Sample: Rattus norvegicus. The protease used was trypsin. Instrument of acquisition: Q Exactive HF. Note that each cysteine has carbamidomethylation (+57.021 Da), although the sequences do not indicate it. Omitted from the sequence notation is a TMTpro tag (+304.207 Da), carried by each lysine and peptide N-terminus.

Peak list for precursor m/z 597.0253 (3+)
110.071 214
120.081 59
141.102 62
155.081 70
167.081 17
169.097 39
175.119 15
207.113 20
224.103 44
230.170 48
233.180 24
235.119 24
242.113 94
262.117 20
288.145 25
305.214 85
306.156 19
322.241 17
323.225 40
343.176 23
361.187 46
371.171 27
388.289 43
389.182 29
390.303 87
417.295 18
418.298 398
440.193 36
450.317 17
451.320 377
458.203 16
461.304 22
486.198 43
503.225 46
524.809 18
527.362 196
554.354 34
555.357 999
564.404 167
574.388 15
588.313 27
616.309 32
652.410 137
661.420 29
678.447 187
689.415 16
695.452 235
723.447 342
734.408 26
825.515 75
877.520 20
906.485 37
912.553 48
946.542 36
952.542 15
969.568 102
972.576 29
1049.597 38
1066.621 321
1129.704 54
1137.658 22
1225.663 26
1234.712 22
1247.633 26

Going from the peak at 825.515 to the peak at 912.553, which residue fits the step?
That is a gap of 87.038, so it matches serine (S) (residue mass 87.032).

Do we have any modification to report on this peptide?
No, none to report.

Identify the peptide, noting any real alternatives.
#1 LHPAPGSFNLK | 0.99

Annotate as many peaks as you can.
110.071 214 imm. H
120.081 59 imm. F
141.102 62 int PA-28
155.081 70 int PG
167.081 17 ?
169.097 39 int PA
175.119 15 ?
207.113 20 ?
224.103 44 int PGS-18
230.170 48 ?
233.180 24 ?
235.119 24 int HP
242.113 94 int PGS
262.117 20 int FN
288.145 25 ?
305.214 85 whole tag
306.156 19 int HPA
322.241 17 ?
323.225 40 ?
343.176 23 ?
361.187 46 ?
371.171 27 ?
388.289 43 ?
389.182 29 int PGSF
390.303 87 a1
417.295 18 ?
418.298 398 b1
440.193 36 ?
450.317 17 ?
451.320 377 y1
458.203 16 ?
461.304 22 ?
486.198 43 ?
503.225 46 int PGSFN
524.809 18 y7-18^2
527.362 196 a2
554.354 34 ?
555.357 999 b2
564.404 167 y2
574.388 15 ?
588.313 27 ?
616.309 32 int PGSFNL
652.410 137 b3
661.420 29 y3-17
678.447 187 y3
689.415 16 ?
695.452 235 a4
723.447 342 b4
734.408 26 ?
825.515 75 y4
877.520 20 b6
906.485 37 ?
912.553 48 y5
946.542 36 b7-18
952.542 15 y6-17
969.568 102 y6
972.576 29 ?
1049.597 38 y7-17
1066.621 321 y7
1129.704 54 ?
1137.658 22 y8
1225.663 26 b9
1234.712 22 y9
1247.633 26 ?

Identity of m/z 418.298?
m/z 418.298: b1, the first residue (L), charge 1+.

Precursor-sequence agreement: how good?
Against the calculated m/z of 597.0254, the error is -0.1 ppm.

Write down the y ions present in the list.
y1, y2, y3, y4, y5, y6, y7, y8 and y9.